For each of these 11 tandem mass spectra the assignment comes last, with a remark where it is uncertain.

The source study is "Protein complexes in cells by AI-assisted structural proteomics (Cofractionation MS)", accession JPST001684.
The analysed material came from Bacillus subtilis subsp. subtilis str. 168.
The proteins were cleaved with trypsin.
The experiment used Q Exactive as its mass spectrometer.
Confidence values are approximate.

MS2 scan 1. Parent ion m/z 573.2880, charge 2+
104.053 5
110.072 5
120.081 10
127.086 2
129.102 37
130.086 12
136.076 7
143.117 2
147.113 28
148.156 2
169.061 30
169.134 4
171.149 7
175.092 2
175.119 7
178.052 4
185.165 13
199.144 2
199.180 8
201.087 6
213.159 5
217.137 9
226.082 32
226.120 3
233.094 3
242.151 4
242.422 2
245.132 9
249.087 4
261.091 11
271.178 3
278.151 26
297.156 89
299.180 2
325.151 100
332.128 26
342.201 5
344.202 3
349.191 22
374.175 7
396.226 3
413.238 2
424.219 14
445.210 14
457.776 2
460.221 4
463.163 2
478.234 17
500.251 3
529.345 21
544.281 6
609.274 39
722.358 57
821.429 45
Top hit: AN(-17.03)GVVLMEAMK, favoured
Marked peaks: 104.05 [immonium M]; 129.10 [y(1)-H2O]; 130.09 [y(1)-NH3]; 147.11 [y(1)]; 169.06 [b(2)]; 171.15 [int VV-CO]; 185.17 [int VL-CO]; 199.14 [int VV]; 201.09 [int EA]; 213.16 [int VL]; 217.14 [int LM-CO]; 226.08 [b(3)]; 233.09 [int ME-CO]; 245.13 [int LM]; 261.09 [int ME]; 278.15 [y(2)]; 297.16 [a(4)]; 325.15 [b(4)]; 332.13 [int MEA]; 344.20 [int VLM]; 349.19 [y(3)]; 374.18 [int LME]; 396.23 [a(5)]; 424.22 [b(5)]; 445.21 [int LMEA]; 460.22 [y(4)-H2O]; 478.23 [y(4)]; 609.27 [y(5)]; 722.36 [y(6)]; 821.43 [y(7)]

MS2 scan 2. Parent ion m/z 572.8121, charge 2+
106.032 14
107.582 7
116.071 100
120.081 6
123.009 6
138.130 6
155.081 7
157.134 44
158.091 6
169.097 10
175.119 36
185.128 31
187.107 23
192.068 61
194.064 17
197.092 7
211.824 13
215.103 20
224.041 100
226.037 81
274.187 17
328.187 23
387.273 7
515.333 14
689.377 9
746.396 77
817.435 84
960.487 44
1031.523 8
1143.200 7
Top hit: LAE[+14.0157]AGC[+71.0371]QIVR, uncertain
Marked peaks: 157.13 [a(2)]; 158.09 [y(1)-NH3]; 175.12 [y(1)]; 185.13 [b(2)]; 187.11 [int AE[+14.0157]-CO]; 197.09 [int AE[+14.0157]-H2O]; 215.10 [int AE[+14.0157]]; 274.19 [y(2)]; 328.19 [b(3)]; 387.27 [y(3)]; 515.33 [y(4)]; 689.38 [y(5)]; 746.40 [y(6)]; 817.44 [y(7)]; 960.49 [y(8)]; 1031.52 [y(9)]

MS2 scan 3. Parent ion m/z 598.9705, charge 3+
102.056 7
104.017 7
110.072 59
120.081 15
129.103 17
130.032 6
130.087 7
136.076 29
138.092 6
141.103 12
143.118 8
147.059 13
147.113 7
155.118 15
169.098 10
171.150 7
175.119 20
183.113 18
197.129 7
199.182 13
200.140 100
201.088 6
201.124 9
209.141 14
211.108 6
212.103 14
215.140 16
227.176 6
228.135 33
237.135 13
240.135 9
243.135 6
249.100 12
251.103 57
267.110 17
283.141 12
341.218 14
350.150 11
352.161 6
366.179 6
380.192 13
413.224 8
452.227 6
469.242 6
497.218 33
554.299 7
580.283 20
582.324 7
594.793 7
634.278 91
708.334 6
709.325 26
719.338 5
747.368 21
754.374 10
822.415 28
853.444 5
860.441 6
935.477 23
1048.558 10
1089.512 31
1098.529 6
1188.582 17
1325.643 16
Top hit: unassigned

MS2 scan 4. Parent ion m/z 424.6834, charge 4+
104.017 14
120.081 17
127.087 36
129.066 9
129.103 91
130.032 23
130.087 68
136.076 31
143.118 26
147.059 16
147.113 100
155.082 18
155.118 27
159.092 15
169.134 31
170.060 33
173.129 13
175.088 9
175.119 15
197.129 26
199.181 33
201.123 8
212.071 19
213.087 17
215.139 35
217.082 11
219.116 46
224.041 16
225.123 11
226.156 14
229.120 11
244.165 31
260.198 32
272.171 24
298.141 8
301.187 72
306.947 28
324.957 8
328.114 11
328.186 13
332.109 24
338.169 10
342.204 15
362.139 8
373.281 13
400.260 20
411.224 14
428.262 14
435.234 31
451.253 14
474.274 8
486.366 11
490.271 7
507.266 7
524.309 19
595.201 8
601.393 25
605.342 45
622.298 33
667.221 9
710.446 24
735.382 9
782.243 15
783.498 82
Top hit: TDDPDVDPVGSC(+71.04)VGPK and an aluminium ion in place of three protons (+23.958 Da), position not fixed by the fragments, uncertain
Marked peaks: 129.10 [y(1)-H2O]; 130.09 [y(1)-NH3]; 147.11 [y(1)]; 217.08 [b(2)]; 226.16 [y(2)-H2O]; 244.17 [y(2)]; 301.19 [y(3)]; 328.11 [int DDP]; 332.11 [b(3)]; 400.26 [y(4)]; 411.22 [int VDPV]; 667.22 [b(6)]; 782.24 [b(7)]

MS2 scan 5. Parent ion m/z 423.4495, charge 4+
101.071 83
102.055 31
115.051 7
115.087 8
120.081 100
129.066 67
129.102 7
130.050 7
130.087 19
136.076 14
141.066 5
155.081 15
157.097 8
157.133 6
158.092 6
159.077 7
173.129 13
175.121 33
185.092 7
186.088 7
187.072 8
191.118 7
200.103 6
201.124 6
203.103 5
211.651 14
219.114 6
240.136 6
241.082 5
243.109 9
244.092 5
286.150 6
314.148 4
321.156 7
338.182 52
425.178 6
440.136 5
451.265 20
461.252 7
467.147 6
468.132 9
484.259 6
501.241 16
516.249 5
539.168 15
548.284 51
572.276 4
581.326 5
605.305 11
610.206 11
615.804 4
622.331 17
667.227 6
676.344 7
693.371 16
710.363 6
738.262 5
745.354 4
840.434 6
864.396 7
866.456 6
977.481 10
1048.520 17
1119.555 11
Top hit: GAAGGEEAALFAGNLYR plus an aluminium ion in place of three protons (+23.958 Da), site not determined, probable
Marked peaks: 101.07 [a(2)]; 102.06 [immonium E]; 115.05 [int GG]; 120.08 [immonium F]; 129.07 [b(2)]; 136.08 [immonium Y]; 158.09 [y(1)-NH3]; 175.12 [y(1)]; 186.09 [int AGG]; 191.12 [int FA-CO]; 200.10 [b(3)]; 219.11 [int FA]; 243.11 [int AGN]; 286.15 [a(5)]; 314.15 [b(5)]; 321.16 [y(2)-NH3]; 338.18 [y(2)]; 451.27 [y(3)]; 467.15 [b(6)]; 548.28 [y(4)-NH3]; 605.31 [y(5)-NH3]; 622.33 [y(5)]; 667.23 [b(8)]; 676.34 [y(6)-NH3]; 693.37 [y(6)]; 738.26 [b(9)]; 840.43 [y(7)]

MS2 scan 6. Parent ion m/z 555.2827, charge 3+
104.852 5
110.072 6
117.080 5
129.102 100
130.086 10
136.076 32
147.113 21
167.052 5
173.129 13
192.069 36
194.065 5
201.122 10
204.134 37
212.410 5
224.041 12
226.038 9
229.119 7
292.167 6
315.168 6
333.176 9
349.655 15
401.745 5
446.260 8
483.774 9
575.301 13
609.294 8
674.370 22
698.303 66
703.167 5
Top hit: RHMGTDYKVEIEGK at M+1, secure
Marked peaks: 110.07 [immonium H]; 129.10 [y(1)-H2O]; 130.09 [y(1)-NH3]; 136.08 [immonium Y]; 147.11 [y(1)]; 201.12 [int VE-CO]; 204.13 [y(2)]; 229.12 [int VE]; 292.17 [int YK]; 315.17 [y(3)-H2O]; 333.18 [y(3)]; 349.66 [b(6) 2+]; 446.26 [y(4)]; 575.30 [y(5)]; 609.29 [b(10) 2+]; 674.37 [y(6)]; 698.30 [b(6)]

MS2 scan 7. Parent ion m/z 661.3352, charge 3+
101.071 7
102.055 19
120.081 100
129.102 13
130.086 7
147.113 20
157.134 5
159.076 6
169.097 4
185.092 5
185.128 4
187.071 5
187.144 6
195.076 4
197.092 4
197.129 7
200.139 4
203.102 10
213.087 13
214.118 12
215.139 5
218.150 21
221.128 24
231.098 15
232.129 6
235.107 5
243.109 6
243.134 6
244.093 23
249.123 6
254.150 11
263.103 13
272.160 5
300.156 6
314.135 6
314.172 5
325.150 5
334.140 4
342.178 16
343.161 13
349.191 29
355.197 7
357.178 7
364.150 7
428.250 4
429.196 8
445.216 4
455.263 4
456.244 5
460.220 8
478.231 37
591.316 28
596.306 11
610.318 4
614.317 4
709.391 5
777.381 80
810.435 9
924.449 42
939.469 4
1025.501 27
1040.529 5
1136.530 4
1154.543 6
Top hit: VNQ(+0.98)IGTLTETFDAIEMAK, favoured; alternatively VNQIGTLTETFDAIEMAK at M+1, outside chance
The 1 Da shift has two readings: isotope or deamidation.
Marked peaks, assuming the first: 102.06 [immonium E]; 120.08 [immonium F]; 129.10 [y(1)-H2O]; 130.09 [y(1)-NH3]; 147.11 [y(1)]; 157.13 [int AI-CO]; 159.08 [int GT]; 185.13 [int AI]; 187.07 [int DA]; 187.14 [int TL-CO]; 197.09 [b(2)-NH3]; 197.13 [int TL-H2O]; 200.14 [y(2)-H2O]; 203.10 [int TE-CO]; 213.09 [int TE-H2O]; 214.12 [b(2)]; 215.14 [int TL]; 218.15 [y(2)]; 221.13 [int TF-CO]; 231.10 [int TE]; 235.11 [int FD-CO]; 243.13 [int Q(+0.98)I]; 244.09 [int NQ(+0.98)]; 249.12 [int TF]; 254.15 [int IGT-H2O]; 263.10 [int FD]; 272.16 [int IGT]; 300.16 [int Q(+0.98)IG]; 314.17 [int AIE]; 325.15 [b(3)-H2O]; 334.14 [int FDA]; 343.16 [b(3)]; 349.19 [y(3)]; 357.18 [int NQ(+0.98)I]; 364.15 [int TFD]; 428.25 [a(4)]; 429.20 [int DAIE]; 456.24 [b(4)]; 460.22 [y(4)-H2O]; 478.23 [y(4)]; 591.32 [y(5)]; 596.31 [b(6)-H2O]; 614.32 [b(6)]; 709.39 [b(7)-H2O]; 777.38 [y(7)]; 810.44 [b(8)-H2O]; 924.45 [y(8)]; 939.47 [b(9)-H2O]; 1025.50 [y(9)]; 1040.53 [b(10)-H2O]; 1136.53 [y(10)-H2O]; 1154.54 [y(10)]

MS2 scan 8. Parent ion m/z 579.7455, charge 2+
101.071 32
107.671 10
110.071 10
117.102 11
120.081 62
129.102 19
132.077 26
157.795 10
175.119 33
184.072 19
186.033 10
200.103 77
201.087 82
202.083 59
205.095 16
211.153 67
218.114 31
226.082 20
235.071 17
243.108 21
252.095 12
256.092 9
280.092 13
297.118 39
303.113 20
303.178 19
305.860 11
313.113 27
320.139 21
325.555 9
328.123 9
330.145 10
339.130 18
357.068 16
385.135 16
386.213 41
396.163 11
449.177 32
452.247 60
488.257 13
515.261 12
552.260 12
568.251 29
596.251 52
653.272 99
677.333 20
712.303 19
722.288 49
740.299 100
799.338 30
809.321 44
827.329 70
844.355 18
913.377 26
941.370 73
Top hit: M(+31.99)REFGSSNQA, probable
Marked peaks: 101.07 [immonium Q]; 120.08 [immonium F]; 184.07 [int SN-H2O]; 200.10 [y(2)-H2O]; 201.09 [y(2)-NH3]; 202.08 [int SN]; 205.10 [int FG]; 218.11 [y(2)]; 243.11 [int NQ]; 303.11 [b(2)-NH3]; 320.14 [b(2)]; 449.18 [b(3)]; 568.25 [a(4)]; 596.25 [b(4)]; 653.27 [b(5)]; 712.30 [a(6)]; 722.29 [b(6)-H2O]; 740.30 [b(6)]; 799.34 [a(7)]; 809.32 [b(7)-H2O]; 827.33 [b(7)]; 913.38 [a(8)]; 941.37 [b(8)]

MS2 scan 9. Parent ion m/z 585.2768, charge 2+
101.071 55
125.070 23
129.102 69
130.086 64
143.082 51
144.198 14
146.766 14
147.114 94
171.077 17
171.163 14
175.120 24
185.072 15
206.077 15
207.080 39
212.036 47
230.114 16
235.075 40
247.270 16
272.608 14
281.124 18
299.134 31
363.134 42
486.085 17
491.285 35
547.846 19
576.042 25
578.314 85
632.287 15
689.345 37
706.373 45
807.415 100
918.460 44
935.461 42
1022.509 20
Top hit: M(+15.99)SQTQSGSTVK, secure
Marked peaks: 101.07 [immonium Q]; 129.10 [y(1)-H2O]; 130.09 [y(1)-NH3]; 147.11 [y(1)]; 171.08 [b(2)-CH4SO]; 207.08 [a(2)]; 230.11 [int QT]; 235.08 [b(2)]; 299.13 [b(3)-CH4SO]; 363.13 [b(3)]; 491.29 [y(5)]; 578.31 [y(6)]; 689.35 [y(7)-NH3]; 706.37 [y(7)]; 807.42 [y(8)]; 918.46 [y(9)-NH3]; 1022.51 [y(10)]

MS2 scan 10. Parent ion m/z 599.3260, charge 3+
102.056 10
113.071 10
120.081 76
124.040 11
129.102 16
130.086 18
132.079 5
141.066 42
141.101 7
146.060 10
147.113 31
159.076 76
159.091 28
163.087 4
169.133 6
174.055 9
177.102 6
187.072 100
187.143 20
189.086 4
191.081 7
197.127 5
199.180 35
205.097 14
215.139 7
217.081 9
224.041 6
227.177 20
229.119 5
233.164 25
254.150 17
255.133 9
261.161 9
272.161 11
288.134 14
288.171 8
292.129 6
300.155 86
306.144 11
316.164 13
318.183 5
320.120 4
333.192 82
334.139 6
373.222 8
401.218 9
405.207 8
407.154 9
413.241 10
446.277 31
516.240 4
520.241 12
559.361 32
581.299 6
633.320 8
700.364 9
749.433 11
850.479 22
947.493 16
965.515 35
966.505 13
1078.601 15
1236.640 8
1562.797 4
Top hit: GELLFGTIDTW(+3.99)LIWK, probable
Marked peaks: 102.06 [immonium E]; 120.08 [immonium F]; 129.10 [y(1)-H2O]; 130.09 [y(1)-NH3]; 147.11 [y(1)]; 159.08 [a(2)]; 159.09 [immonium W]; 177.10 [int FG-CO]; 187.07 [b(2)]; 187.14 [int TI-CO]; 189.09 [int DT-CO]; 197.13 [int TI-H2O]; 199.18 [int LL-CO]; 205.10 [int FG]; 215.14 [int TI]; 217.08 [int DT]; 227.18 [int LL]; 229.12 [int ID]; 233.16 [int LF-CO]; 261.16 [int LF]; 272.16 [a(3)]; 288.13 [int FGT-H2O]; 292.13 [int TW(+3.99)]; 300.16 [b(3)]; 306.14 [int FGT]; 316.16 [y(2)-NH3]; 318.18 [int LFG]; 333.19 [y(2)]; 407.15 [int DTW(+3.99)]; 413.24 [b(4)]; 446.28 [y(3)]; 520.24 [int IDTW(+3.99)]; 559.36 [y(4)]; 700.36 [b(7)-H2O]; 749.43 [y(5)]; 850.48 [y(6)]; 947.49 [y(7)-H2O]; 965.52 [y(7)]; 1078.60 [y(8)]

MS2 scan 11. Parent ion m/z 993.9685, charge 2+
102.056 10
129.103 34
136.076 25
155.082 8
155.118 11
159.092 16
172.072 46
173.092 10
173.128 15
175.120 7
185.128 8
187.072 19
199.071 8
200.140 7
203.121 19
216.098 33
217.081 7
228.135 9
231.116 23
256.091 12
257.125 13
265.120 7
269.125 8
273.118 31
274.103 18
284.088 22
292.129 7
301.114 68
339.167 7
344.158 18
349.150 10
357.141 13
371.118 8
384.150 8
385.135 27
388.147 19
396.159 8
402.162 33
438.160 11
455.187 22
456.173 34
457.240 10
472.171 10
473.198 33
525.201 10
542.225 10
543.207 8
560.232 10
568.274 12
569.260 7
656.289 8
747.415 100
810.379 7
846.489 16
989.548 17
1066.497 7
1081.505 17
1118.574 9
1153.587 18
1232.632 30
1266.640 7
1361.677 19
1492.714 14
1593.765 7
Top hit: VMYTMENEE(+14.02)VPFNITR, probable
Marked peaks: 102.06 [immonium E]; 136.08 [immonium Y]; 175.12 [y(1)]; 203.12 [a(2)]; 231.12 [b(2)]; 396.16 [int MYT]; 525.20 [int YTME]; 747.42 [y(6)]; 846.49 [y(7)]; 989.55 [y(8)]; 1118.57 [y(9)]; 1232.63 [y(10)]; 1361.68 [y(11)]; 1492.71 [y(12)]; 1593.77 [y(13)]